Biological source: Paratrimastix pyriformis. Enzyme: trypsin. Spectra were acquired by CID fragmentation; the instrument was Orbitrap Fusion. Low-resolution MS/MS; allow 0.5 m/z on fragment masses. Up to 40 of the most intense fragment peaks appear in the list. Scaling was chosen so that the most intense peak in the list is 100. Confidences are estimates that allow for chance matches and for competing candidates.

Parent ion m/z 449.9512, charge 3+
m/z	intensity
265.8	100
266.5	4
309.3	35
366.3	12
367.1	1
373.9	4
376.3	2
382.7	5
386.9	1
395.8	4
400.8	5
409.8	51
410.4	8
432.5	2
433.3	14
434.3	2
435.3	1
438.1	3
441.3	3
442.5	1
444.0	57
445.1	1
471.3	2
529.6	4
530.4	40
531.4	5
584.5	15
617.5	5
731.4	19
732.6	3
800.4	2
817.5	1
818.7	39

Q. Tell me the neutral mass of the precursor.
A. The neutral mass is 1346.832 Da, from (m/z − 1.00728) × 3.

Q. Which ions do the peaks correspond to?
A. y1 376.3 | y2 433.3 | y3 530.4 | y3^2+ 265.8 | y4 617.5 | y4^2+ 309.3 | y5^2+ 382.7 | b3 471.3 | b4 584.5 | b5 731.4 | b5^2+ 366.3 | b6 818.7 | b6^2+ 409.8 | y5-18^2+ 373.9 | b6-18^2+ 400.8 | precursor-18^3+ 444.0 | y2 iso1 434.3 | y3 iso1 531.4 | b5 iso1 732.6

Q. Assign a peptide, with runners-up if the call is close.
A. {"(tmt)-AGLLFSPGK(tmt)": "99%"}

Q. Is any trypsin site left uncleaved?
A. No missed cleavages.

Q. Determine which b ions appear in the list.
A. b3, b4, b5 and b6.

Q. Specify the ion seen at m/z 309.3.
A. The annotation at m/z 309.3 is y4^2+, which stands for the last 4 residues (SPGK), charge 2+.